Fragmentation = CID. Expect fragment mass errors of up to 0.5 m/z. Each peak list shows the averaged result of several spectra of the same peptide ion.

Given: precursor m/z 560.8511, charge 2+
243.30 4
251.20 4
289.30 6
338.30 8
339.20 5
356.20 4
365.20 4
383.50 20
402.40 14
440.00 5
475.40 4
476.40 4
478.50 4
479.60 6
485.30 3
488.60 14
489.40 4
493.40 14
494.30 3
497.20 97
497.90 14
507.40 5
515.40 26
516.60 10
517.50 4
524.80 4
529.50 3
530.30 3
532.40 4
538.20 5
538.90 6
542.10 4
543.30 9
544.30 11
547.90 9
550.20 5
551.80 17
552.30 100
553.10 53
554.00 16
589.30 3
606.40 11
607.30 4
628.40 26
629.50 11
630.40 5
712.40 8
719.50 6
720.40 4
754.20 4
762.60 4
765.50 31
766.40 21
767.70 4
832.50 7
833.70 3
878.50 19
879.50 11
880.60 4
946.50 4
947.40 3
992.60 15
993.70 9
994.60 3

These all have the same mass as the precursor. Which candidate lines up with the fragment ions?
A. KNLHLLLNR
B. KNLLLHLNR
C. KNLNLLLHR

KNLHLLLNR, candidate A.

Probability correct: 99%
Assigned peaks: y2 at 289.30, y3 at 402.40, y4 at 515.40, y5 at 628.40, y6 at 765.50, y6^2+ at 383.50, y7 at 878.50, y8 at 992.60, y8^2+ at 497.20, b2 at 243.30, b3 at 356.20, b4 at 493.40, b5 at 606.40, b6 at 719.50, b7 at 832.50, b3-H2O at 338.30, b4-H2O at 475.40, b5-NH3 at 589.30, prec-H2O^2+ at 552.30, b4 iso1 at 494.30, y4 iso1 at 516.60, b5 iso1 at 607.30, y5 iso1 at 629.50, y7 iso1 at 879.50, y8 iso1 at 993.70